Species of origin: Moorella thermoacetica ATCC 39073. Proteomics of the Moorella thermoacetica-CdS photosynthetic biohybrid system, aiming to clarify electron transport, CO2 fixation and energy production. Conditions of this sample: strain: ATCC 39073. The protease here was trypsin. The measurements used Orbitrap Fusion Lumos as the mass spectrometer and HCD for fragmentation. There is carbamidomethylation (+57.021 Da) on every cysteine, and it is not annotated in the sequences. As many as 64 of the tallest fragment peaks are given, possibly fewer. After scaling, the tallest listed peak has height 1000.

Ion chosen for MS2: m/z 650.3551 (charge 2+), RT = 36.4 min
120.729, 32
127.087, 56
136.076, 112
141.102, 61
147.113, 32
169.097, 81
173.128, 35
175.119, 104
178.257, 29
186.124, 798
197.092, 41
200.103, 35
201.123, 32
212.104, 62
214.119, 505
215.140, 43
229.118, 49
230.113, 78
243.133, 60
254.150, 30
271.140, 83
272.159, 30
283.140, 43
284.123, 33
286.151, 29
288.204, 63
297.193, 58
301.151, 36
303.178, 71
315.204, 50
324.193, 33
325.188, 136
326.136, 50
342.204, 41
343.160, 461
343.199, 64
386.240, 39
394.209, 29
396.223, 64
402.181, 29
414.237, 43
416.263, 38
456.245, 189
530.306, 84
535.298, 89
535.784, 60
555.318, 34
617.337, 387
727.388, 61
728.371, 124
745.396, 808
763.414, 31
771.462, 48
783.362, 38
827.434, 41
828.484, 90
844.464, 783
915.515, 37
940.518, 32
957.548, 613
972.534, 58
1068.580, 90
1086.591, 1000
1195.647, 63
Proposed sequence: NVELVQSNIQR
P(correct): 50%
Also possible: NVELVQSNLQR (50%)
These differ only by I and L, which have the same mass.
Ion assignments for the leading candidate:
y1	175.119
a2	186.124
b2-NH3	197.092
int. VE-CO	201.123
b2	214.119
int. EL-CO	215.140
int. VE	229.118
int. EL	243.133
y2-NH3	286.151
y2	303.178
int. VEL-H2O	324.193
b3-NH3	326.136
int. VEL	342.204
b3	343.160
y3	416.263
b4	456.245
y4	530.306
b5	555.318
y5	617.337
y6-H2O	727.388
y6-NH3	728.371
y6	745.396
y7-NH3	827.434
y7	844.464
y8-NH3	940.518
y8	957.548
y9-H2O	1068.580
y9	1086.591
Apparently also in the isolation window: SSGPGSGPALTLEK/2 at m/z 650.84, with y1 147.113, y7 771.462, y8 828.484, y9 915.515, y10 972.534